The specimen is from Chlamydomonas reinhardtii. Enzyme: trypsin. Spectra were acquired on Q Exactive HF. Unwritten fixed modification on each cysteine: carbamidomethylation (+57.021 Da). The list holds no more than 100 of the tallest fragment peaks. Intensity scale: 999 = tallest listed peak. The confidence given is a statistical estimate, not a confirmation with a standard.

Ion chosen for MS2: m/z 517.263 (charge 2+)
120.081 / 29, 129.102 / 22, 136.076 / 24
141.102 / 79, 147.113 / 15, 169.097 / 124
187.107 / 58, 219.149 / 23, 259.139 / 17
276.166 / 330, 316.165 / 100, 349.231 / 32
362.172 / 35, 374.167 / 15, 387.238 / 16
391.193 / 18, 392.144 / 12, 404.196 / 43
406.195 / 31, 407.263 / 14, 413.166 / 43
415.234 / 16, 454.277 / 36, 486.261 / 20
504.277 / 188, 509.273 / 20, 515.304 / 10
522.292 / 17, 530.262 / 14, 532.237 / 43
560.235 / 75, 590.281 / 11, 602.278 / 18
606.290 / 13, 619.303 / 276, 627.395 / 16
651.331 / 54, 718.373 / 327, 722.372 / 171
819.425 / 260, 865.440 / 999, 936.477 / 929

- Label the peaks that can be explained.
  120.081 = imm(F), 129.102 = y(1)-H2O, 147.113 = y(1), 187.107 = a(2), 407.263 = y(3), 504.277 = y(4)-H2O, 522.292 = y(4), 651.331 = y(5), 722.372 = y(6), 819.425 = y(7)

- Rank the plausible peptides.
  * DVPAEDFIK	99%

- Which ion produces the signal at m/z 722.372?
  The peak at m/z 722.372 is assigned to y(6), which represents the last 6 residues (AEDFIK), charge 1+.